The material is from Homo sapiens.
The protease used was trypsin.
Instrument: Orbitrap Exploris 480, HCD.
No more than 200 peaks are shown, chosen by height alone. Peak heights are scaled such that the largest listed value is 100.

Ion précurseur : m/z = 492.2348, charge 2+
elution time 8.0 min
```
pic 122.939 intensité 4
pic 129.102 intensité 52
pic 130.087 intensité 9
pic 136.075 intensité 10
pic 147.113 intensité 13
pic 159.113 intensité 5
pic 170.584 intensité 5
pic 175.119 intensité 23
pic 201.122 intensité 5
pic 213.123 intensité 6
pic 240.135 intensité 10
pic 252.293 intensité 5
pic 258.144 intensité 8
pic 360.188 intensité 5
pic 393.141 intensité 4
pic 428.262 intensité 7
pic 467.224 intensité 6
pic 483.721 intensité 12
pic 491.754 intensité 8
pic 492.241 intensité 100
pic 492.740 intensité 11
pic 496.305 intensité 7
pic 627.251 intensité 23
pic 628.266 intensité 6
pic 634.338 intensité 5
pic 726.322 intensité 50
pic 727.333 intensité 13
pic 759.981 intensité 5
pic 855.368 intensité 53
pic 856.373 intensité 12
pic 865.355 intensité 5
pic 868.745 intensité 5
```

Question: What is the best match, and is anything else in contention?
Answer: KEVC(cam)YER
Chance of being right: 99%

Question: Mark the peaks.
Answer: y1 175.119 | y3 467.224 | y4 627.251 | y5 726.322 | y6 855.368 | b2 258.144 | b2-H2O 240.135 | prec-NH3²⁺ 483.721 | Y immonium 136.075 | y6 iso1 856.373

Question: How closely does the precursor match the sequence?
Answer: The error is +0.8 ppm relative to the theoretical m/z of 492.2344.